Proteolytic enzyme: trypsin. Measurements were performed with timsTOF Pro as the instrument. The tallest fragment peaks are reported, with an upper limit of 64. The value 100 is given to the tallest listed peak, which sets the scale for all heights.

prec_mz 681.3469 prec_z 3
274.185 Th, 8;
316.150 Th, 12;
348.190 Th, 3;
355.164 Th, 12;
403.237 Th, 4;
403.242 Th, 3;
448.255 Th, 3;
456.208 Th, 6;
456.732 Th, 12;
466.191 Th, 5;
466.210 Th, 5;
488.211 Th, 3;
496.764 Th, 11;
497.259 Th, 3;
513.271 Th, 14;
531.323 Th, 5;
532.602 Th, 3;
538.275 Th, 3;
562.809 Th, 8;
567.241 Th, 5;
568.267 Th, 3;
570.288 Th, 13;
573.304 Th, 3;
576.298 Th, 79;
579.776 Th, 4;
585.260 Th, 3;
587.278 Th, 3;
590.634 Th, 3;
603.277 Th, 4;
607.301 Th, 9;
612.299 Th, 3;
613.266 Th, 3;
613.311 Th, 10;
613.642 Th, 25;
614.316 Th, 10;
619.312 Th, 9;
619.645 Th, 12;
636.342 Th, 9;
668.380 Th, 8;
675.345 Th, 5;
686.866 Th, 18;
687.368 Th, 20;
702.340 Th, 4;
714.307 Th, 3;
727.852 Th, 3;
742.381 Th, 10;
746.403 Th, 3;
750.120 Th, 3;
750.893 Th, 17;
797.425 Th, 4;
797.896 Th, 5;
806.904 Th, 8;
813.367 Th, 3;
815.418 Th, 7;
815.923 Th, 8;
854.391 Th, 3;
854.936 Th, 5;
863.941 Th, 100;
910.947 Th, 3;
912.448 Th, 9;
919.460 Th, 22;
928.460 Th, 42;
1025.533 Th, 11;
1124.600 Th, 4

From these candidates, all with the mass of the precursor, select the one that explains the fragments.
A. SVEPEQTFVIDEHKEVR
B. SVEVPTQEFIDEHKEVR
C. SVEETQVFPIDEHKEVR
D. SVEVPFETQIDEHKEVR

Choice A (SVEPEQTFVIDEHKEVR).

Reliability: 99%
Explained peaks: y2 +VR (274.185) | y3 +E (403.237) | y4 +K (531.323) | y5 +H (668.380) | y6 +E (797.425) | y7 +D (912.448) | y7++ (456.732) | y8 +I (1025.533) | y8++ (513.271) | y9 +V (1124.600) | y9++ (562.809) | y10++ +F (636.342) | y11++ +T (686.866) | y12++ +Q (750.893) | y13++ +E (815.418) | y14++ +P (863.941) | y14+++ (576.298) | y15++ +E (928.460) | y15+++ (619.312) | b3 +SVE (316.150) | y12-NH3++ (742.381) | y13-NH3++ (806.904) | y14-H2O++ (854.936) | y15-H2O++ (919.460) | precursor-H2O+++ (675.345) | int(TFV) (348.190) | int(PEQT) (456.208) | int(PEQTF) (603.277) | int(PEQTFV) (702.340) | y15+++ isotope (619.645) | y11++ isotope (687.368) | y13++ isotope (815.923)